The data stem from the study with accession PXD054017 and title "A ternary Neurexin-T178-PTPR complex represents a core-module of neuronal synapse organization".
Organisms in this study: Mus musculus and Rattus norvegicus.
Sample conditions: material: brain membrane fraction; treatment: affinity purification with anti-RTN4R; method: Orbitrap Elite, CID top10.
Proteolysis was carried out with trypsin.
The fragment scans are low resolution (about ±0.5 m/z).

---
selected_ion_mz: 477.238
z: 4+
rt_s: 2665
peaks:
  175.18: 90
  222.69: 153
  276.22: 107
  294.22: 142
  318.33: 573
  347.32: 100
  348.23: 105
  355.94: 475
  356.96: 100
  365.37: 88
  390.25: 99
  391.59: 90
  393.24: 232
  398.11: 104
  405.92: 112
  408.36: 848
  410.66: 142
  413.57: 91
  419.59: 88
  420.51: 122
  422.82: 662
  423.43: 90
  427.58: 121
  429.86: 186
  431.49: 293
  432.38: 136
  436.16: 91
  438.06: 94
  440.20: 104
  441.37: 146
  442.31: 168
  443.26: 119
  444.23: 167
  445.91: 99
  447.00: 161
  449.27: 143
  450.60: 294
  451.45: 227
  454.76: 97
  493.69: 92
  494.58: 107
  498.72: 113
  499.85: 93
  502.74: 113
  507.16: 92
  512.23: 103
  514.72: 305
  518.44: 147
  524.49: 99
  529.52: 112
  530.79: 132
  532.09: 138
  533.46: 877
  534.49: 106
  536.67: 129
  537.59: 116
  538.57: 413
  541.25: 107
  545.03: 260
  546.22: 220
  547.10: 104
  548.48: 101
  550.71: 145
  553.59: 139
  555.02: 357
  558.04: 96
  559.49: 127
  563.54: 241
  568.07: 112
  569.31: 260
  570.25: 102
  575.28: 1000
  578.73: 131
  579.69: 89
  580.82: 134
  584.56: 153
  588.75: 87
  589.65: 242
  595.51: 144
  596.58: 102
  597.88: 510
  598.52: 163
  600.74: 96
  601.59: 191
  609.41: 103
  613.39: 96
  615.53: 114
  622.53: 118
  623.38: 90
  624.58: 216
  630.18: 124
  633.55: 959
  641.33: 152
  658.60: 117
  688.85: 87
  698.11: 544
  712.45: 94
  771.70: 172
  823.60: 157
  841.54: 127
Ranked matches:
1. [Formyl]-HQAFEAELHANADRIR - 80%
Observed mass: 1904.923 Da
Peak labels: 633.55 is y11++, 533.46 is y9++, 408.36 is y7++, 422.82 is y11+++, 318.33 is y8+++, 698.11 is y12++, 597.88 is y10++, 355.94 is y9+++, 538.57 is y14+++, 514.72 is y13+++, 444.23 is y3+, 641.33 is b5+, 294.22 is b2+, 512.23 is b4+, 712.45 is b6+, 175.18 is y1+